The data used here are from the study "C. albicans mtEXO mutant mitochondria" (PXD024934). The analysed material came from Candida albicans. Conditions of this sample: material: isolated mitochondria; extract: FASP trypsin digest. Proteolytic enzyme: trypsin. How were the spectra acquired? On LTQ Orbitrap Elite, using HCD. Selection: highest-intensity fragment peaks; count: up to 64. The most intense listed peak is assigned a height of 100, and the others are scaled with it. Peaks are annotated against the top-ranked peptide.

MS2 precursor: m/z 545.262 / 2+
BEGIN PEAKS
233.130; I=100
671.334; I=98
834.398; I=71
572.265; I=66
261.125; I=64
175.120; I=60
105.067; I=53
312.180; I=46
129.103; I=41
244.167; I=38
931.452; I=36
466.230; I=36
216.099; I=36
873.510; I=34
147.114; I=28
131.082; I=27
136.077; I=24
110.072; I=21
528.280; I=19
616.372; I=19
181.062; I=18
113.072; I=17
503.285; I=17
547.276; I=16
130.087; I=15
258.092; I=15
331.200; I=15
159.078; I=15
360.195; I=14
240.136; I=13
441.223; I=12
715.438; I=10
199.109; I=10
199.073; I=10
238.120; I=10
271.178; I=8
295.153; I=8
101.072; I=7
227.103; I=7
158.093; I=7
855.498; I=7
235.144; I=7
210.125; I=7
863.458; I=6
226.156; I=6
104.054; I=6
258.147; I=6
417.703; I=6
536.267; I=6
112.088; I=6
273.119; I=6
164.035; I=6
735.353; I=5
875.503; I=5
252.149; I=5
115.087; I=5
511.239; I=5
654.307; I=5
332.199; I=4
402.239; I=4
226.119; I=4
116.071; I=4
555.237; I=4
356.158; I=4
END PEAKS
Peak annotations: 175.120 -> y1 +R, 312.180 -> y2 +H, 441.223 -> y3 +E, 572.265 -> y4 +M, 671.334 -> y5 +V, 834.398 -> y6 +Y, 417.703 -> y6²⁺, 931.452 -> y7 +P, 466.230 -> y7²⁺, 159.078 -> b2 +GT, 158.093 -> y1-NH3, 295.153 -> y2-NH3, 555.237 -> y4-NH3, 654.307 -> y5-NH3, 238.120 -> b3-H2O, 131.082 -> a2, 199.109 -> internal-TP, 233.130 -> internal-PY-CO, 261.125 -> internal-PY, 360.195 -> internal-PYV, 104.054 -> immonium M, 110.072 -> immonium H, 112.088 -> immonium R-NH3, 136.077 -> immonium Y
Candidate sequences: {"GTPYVMEHR": "99%"}
Modifications: none
Bond coverage: 7 of 8
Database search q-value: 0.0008
Organism: Candida albicans
Measured neutral mass: 1088.509 Da
Apparently also in the isolation window: SQGTVITASPK, 2+, precursor 544.81. Ions: 147.114 -> y1, 216.099 -> b2, 244.167 -> y2, 273.119 -> b3, 331.200 -> y3, 402.239 -> y4, 503.285 -> y5, 616.372 -> y6, 715.438 -> y7, 873.510 -> y9